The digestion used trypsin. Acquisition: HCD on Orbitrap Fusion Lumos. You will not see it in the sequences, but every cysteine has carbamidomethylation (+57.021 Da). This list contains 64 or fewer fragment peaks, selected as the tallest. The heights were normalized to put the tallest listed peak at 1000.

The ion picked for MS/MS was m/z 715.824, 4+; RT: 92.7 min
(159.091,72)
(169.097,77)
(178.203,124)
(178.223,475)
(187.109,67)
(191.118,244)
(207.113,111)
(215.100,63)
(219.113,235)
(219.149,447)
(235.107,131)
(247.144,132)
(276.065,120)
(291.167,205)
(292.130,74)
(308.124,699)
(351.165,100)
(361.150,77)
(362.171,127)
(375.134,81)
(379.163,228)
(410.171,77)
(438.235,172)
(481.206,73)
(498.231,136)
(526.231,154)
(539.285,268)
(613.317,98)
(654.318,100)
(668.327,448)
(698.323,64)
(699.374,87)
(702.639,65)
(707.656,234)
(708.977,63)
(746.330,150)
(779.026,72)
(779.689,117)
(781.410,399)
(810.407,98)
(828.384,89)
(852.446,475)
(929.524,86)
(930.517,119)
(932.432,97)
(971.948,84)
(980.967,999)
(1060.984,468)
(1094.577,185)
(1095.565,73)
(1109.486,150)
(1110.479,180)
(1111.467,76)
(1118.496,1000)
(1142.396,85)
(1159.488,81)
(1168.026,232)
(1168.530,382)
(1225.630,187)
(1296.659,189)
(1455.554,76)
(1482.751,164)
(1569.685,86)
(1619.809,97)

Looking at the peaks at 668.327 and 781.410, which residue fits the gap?
Measured gap 113.083 versus residue mass 113.084: a match to leucine or isoleucine (L/I).

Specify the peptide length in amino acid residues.
24 residues.

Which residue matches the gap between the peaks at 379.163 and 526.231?
Gap of 147.068 observed, consistent with residue mass 147.068 for phenylalanine (F).

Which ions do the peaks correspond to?
immonium W 159.091
y2-NH3 187.109
int AF-CO 191.118
int YA-CO 207.113
int AF 219.113
int FV-CO 219.149
int YA 235.107
int FV 247.144
int DC 276.065
y3 291.167
int GYA 292.130
b3 308.124
a4 351.165
b4-H2O 361.150
int FVD 362.171
int VDC 375.134
b4 379.163
y4 438.235
b5 526.231
y5 539.285
y10++ 613.317
y16+++ 654.318
y6 668.327
y17+++ 707.656
y19+++ 779.026
y7 781.410
y13++ 810.407
y8 852.446
y15++ 932.432
y16-H2O++ 971.948
y16++ 980.967
y17++ 1060.984
y9 1094.577
y18-H2O++ 1109.486
y18++ 1118.496
y19++ 1168.026
y19++ 13C 1168.530
y10 1225.630
y11 1296.659
y12 1482.751
y13 1619.809

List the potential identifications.
* SGYAFVDCPDEHWAMK[GG]AIETFSGK [very high]

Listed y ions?
y3, y4, y5, y6, y7, y8, y9, y10, y11, y12, y13, y15, y16, y17, y18 and y19.

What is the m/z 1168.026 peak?
The ion y19++ gives the peak at m/z 1168.026; it corresponds to the last 19 residues (VDCPDEHWAMKAIETFSGK), charge 2+.